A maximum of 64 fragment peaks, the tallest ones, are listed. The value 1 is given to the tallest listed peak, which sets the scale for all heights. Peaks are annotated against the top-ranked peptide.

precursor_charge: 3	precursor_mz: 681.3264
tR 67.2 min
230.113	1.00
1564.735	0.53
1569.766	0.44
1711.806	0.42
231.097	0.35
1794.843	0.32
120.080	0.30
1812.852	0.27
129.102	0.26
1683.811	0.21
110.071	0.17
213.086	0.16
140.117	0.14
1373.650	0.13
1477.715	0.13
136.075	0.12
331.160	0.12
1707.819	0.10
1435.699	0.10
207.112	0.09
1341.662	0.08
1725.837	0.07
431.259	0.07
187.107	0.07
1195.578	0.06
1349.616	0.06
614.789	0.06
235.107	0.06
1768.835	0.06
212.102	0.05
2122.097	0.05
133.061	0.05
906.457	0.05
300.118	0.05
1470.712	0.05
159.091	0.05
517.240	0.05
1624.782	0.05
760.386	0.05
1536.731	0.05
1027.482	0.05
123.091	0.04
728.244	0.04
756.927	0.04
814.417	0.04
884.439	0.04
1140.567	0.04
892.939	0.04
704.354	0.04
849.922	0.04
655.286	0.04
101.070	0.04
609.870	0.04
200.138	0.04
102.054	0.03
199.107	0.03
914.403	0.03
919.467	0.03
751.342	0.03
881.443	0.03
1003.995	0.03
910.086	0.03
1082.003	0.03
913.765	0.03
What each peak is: 133.061 y1 +N; 230.113 y2 +P; 331.160 b3 +SKD; 517.240 b4 +W; 751.342 b6 +SF; 914.403 b7 +Y; 1027.482 b8 +L; 1140.567 b9 +L; 1435.699 b12 +SHA; 1564.735 b13 +E; 1711.806 b14 +F; 1812.852 b15 +T; 212.102 y2-H2O; 213.086 y2-NH3; 199.107 b2-NH3; 1794.843 b15-H2O; 1683.811 a14; 207.112 SF-CO internal; 235.107 SF internal; 102.054 immonium E; 110.071 immonium H; 120.080 immonium F; 136.075 immonium Y; 159.091 immonium W
Hits:
* SKDWSFYLLSHAEFTPN - 98%
PTMs: none; Chemical formula: C96H132N22O28; Theoretical neutral mass: 2040.9581 Da; Share of listed intensity explained: 58%; Bonds covered: 11 of 16; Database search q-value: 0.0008

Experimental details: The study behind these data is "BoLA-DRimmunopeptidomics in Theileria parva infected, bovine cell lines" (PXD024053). Taxonomy: Bos taurus. Digestion enzyme: none used.